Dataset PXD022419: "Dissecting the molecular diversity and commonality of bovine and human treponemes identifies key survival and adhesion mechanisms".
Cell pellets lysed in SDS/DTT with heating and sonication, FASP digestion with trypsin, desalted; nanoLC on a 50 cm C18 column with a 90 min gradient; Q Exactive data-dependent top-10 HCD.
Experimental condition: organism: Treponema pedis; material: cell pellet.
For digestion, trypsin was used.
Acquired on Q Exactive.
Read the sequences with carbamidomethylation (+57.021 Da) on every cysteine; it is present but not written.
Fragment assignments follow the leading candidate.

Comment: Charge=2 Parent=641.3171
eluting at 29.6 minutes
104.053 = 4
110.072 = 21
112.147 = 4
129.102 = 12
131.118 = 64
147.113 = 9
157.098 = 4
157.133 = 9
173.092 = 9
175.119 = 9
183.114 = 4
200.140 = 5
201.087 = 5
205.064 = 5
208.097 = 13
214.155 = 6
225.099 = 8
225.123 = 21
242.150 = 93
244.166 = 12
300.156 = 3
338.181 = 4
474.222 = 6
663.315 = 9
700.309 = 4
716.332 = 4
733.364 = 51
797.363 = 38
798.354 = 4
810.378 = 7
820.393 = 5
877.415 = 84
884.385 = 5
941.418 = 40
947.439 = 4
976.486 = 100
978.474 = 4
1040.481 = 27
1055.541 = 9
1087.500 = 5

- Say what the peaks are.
  y1 175.119, y2 338.181, y5 700.309, y6 797.363, y7 884.385, y8 941.418, y9 1040.481, b2 242.150, y6-CH4SO 733.364, y7-CH4SO 820.393, y8-CH4SO 877.415, y9-CH4SO 976.486, b2-NH3 225.123, a2 214.155, imm M 104.053

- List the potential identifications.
  1. LQVGSPTNM(ox)YR [almost certain, 99%]

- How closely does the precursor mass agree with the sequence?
  Against the calculated m/z of 641.3164, the error is +1.0 ppm.